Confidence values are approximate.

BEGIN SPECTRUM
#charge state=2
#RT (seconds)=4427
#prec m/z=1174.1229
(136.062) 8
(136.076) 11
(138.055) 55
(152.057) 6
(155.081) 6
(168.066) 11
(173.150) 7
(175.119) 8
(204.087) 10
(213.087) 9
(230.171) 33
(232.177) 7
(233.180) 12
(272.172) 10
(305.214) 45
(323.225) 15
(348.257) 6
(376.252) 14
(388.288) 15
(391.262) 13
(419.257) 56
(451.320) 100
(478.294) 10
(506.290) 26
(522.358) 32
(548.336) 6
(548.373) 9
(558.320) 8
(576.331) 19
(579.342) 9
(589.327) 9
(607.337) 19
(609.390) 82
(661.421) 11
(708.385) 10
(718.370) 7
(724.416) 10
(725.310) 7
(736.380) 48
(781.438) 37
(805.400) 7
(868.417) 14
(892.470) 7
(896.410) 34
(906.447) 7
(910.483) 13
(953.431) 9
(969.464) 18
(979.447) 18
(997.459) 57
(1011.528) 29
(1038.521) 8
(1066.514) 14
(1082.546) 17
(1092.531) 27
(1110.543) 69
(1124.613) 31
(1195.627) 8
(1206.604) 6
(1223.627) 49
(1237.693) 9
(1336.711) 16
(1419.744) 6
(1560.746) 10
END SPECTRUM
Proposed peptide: [TMTpro]-NSTEC[Carbamidomethyl]TLILTEGDSAK[TMTpro] (0.99)
Modifications: a TMTpro tag on the N-terminus, carbamidomethylation on C5 and a TMTpro tag on K16 | Formula: C86[13C]14H169N21[15N]4O36S | Error: +3.3 ppm | Intensity explained: 72% | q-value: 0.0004 | Protein: DNA topoisomerase 2-alpha (Top2a, Q01320) | Position in protein: 450-465 | Protein's organism: Mus musculus | Neutral mass: 2346.231 Da | Order not fixed by the main ion series: none
Assigned peaks:
305.214	tag ion
391.262	a_1+
419.257	b_1+
451.320	y_1+
478.294	a_2+
506.290	b_2+
522.358	y_2+
579.342	a_3+
589.327	b_3-H2O+
607.337	b_3+
609.390	y_3+
708.385	a_4+
718.370	b_4-H2O+
724.416	y_4+
736.380	b_4+
781.438	y_5+
868.417	a_5+
892.470	y_6-H2O+
896.410	b_5+
910.483	y_6+
969.464	a_6+
979.447	b_6-H2O+
997.459	b_6+
1011.528	y_7+
1082.546	a_7+
1092.531	b_7-H2O+
1110.543	b_7+
1124.613	y_8+
1195.627	a_8+
1206.604	b_8-NH3+
1223.627	b_8+
1237.693	y_9+
1336.711	b_9+
1419.744	b_10-H2O+

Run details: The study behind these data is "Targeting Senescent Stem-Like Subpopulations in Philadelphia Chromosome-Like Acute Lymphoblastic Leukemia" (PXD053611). The sample analysed here came from Mus musculus. The sample: run type: fraction series; material: leukemia cells from xenograft; health: CRLF2-rearranged Ph-like B-cell acute lymphoblastic leukemia; treatment: ruxolitinib in vivo; extract: TiO2 phosphopeptide enrichment; mixed channels: ruxolitinib 0, 3, 7, 28, 56 days in two xenograft models; fraction: 16. Proteins were digested with trypsin. Instrument and fragmentation method: Q Exactive HF, HCD.